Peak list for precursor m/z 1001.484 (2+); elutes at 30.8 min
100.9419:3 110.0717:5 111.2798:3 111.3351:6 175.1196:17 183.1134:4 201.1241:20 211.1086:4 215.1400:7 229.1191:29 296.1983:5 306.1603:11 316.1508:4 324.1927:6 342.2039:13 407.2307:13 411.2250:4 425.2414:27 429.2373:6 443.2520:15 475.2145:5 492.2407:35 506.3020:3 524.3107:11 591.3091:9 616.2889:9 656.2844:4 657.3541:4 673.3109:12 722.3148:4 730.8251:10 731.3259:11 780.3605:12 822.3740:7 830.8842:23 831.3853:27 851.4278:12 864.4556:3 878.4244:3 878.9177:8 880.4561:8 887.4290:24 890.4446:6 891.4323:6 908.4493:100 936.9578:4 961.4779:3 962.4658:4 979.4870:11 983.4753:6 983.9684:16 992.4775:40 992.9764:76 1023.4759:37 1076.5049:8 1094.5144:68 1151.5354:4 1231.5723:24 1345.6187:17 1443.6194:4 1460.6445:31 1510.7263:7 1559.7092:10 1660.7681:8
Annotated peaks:
175.1196	y1 +R
306.1603	y2 +M
492.2407	y3 +W
591.3091	y4 +V
851.4278	y6 +PY
1023.4759	y8 +DG
1231.5723	y10 +HA
616.2889	y10^2
1345.6187	y11 +N
673.3109	y11^2
1460.6445	y12 +D
730.8251	y12^2
1559.7092	y13 +V
780.3605	y13^2
1660.7681	y14 +T
830.8842	y14^2
887.4290	y15^2 +L
936.9578	y16^2 +V
229.1191	b2 +EV
342.2039	b3 +L
443.2520	b4 +T
657.3541	b6 +VD
908.4493	b8 +NH
979.4870	b9 +A
1094.5144	b10 +D
1151.5354	b11 +G
1510.7263	b14 +PYV
475.2145	y3-NH3
1443.6194	y12-NH3
722.3148	y12-NH3^2
822.3740	y14-NH3^2
878.4244	y15-H2O^2
878.9177	y15-NH3^2
211.1086	b2-H2O
324.1927	b3-H2O
425.2414	b4-H2O
524.3107	b5-H2O
890.4446	b8-H2O
891.4323	b8-NH3
961.4779	b9-H2O
962.4658	b9-NH3
1076.5049	b10-H2O
201.1241	a2
880.4561	a8
992.4775	prec-H2O^2
992.9764	prec-NH3^2
215.1400	internal LT
316.1508	internal TVD
429.2373	internal LTVD
110.0717	imm(H)
731.3259	y12^2 isotope
831.3853	y14^2 isotope
Proposed peptides:
* EVLTVDNHADGPYVWMR (very strong, 99%)
Chemical formula: C89H132N24O27S
Theoretical neutral mass: 2000.9414 Da
Matched intensity: 93%
Bonds covered: 15 of 16
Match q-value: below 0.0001
Species: Nitratidesulfovibrio vulgaris
Precursor neutral mass: 2000.953 Da
Order taken from the database: P12-Y13

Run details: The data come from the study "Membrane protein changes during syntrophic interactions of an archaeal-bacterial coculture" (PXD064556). Species listed for the study: Nitratidesulfovibrio vulgaris str. Hildenborough and Methanococcus maripaludis S2. The sample: material: whole cells; medium: CCMA medium, anaerobic, 37 °C; time: stationary phase. enzyme=trypsin. The peptide ions were fragmented by HCD; the mass spectrometer was Orbitrap Exploris 480.